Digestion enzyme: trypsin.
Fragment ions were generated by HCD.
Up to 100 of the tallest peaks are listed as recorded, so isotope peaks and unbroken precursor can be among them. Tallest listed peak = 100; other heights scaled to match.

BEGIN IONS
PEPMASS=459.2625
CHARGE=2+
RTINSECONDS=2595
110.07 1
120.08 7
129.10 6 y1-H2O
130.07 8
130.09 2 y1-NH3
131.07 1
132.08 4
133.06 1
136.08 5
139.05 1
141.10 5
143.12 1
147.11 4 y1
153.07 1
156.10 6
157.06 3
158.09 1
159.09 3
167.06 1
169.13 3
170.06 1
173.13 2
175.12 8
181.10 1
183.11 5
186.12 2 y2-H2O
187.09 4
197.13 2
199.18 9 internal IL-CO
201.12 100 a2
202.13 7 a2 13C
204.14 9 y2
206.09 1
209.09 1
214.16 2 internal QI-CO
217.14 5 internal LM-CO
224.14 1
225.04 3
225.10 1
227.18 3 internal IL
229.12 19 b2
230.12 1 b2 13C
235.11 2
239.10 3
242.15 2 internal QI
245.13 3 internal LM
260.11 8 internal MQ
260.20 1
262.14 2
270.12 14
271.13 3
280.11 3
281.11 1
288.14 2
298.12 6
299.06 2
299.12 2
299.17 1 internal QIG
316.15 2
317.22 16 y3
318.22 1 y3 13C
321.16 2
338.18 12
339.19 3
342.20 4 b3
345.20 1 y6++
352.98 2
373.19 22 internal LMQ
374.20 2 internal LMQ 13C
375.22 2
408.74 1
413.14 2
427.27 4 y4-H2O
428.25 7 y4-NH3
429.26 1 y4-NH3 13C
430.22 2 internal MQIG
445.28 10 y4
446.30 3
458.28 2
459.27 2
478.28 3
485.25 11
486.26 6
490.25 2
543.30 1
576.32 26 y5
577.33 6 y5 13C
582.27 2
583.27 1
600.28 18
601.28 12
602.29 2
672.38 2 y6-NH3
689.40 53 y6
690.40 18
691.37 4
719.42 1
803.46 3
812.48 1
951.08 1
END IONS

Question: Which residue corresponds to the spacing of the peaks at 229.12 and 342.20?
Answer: The difference is 113.08, which corresponds to leucine or isoleucine (L/I), residue mass 113.08.

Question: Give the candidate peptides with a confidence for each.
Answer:
- DILMQIGK, 0.99

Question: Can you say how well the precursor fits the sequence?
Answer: The error is +5.7 ppm, given a calculated m/z of 459.2599.

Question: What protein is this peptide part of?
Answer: Dimethyladenosine transferase 2, mitochondrial (TFB2M, Q9H5Q4), residues 349 to 356.

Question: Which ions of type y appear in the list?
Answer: y1, y2, y3, y4, y5 and y6.

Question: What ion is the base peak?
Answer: The identity of the m/z 201.12 peak is a2: the first 2 residues (DI), charge 1+, minus CO.